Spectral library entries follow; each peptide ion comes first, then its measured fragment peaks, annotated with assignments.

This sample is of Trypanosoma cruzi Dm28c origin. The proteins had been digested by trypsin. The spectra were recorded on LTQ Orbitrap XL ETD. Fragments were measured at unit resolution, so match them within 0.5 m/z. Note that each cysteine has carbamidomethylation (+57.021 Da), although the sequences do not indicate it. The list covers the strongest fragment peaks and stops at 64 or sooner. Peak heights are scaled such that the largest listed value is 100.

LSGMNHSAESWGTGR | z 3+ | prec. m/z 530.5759
376.2;100 695.4;68 [y13^2] 377.2;58 696.1;56 390.3;55 [y4] 485.2;55 498.4;50 502.3;47 738.9;45 [y14^2] 486.3;45
495.2;43 484.3;42 455.3;40 501.3;40 410.2;40 453.5;39 444.2;31 494.3;31 487.3;31 686.8;30
396.3;29 496.3;28 503.3;28 427.3;28 394.3;27 499.4;27 454.3;27 378.2;26 601.1;26 678.0;25
411.1;25 739.6;25 439.5;24 744.1;23 375.2;23 391.4;23 395.3;22 426.2;22 441.4;22 683.5;21
646.4;21 420.2;20 445.3;20 443.2;20 333.1;19 [y3] 358.3;18 397.3;17 497.2;17 431.3;17 469.3;16
576.5;16 [y5] 730.7;16 471.4;16 393.4;16 468.3;16 359.1;16 398.3;15 414.4;15 408.4;15 462.5;15
591.8;15 332.2;15 476.5;15 348.2;15
Assignment confidence: 99%